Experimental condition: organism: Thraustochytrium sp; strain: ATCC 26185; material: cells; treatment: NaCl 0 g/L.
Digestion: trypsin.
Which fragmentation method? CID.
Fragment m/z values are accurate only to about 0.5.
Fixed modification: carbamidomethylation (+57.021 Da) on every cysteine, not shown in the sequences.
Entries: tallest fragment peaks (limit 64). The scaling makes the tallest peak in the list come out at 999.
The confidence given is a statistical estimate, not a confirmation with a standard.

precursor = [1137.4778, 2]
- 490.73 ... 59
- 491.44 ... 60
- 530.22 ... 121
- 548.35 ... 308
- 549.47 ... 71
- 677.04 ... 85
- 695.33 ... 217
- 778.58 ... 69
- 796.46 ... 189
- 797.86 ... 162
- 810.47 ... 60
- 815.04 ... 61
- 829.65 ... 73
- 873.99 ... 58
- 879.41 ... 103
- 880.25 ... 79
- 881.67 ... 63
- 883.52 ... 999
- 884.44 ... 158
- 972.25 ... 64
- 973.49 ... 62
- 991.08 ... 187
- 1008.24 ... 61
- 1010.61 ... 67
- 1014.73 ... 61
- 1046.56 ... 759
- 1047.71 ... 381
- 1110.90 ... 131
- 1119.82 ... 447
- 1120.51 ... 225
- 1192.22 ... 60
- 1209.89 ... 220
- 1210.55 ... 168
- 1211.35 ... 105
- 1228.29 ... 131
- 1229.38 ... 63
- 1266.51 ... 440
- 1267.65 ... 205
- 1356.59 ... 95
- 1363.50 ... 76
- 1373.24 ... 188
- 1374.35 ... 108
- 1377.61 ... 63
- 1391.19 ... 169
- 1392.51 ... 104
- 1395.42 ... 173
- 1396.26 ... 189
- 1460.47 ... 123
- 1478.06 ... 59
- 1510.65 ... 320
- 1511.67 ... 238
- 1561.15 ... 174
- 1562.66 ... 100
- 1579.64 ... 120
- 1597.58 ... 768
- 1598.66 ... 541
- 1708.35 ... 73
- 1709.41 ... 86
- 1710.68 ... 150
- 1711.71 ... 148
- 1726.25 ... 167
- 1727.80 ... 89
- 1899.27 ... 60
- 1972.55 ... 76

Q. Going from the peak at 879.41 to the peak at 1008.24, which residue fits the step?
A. With a residue mass of 129.04, glutamate (E) matches the gap of 128.83.

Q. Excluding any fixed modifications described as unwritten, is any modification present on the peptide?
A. No modifications to list.

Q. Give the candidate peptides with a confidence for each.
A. MDESTLSDEGYYSTFGTSGAR (99%)

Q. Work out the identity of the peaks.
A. y5 (491.44) | y6-H2O (530.22) | y6 (548.35) | y6 isotope (549.47) | b6 (677.04) | y7 (695.33) | y8 (796.46) | b8 (879.41) | y9 (883.52) | y9 isotope (884.44) | b9 (1008.24) | y19^2 (1014.73) | y10 (1046.56) | y10 isotope (1047.71) | b11-H2O (1210.55) | b11 (1228.29) | b11 isotope (1229.38) | y12 (1266.51) | y12 isotope (1267.65) | a12 (1363.50) | y13-H2O (1377.61) | y13 (1395.42) | y13 isotope (1396.26) | b13-H2O (1460.47) | y14 (1510.65) | y14 isotope (1511.67) | b14 (1579.64) | y15 (1597.58) | y15 isotope (1598.66) | y16 (1710.68) | y16 isotope (1711.71)

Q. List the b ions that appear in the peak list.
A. b6, b8, b9, b11 and b14.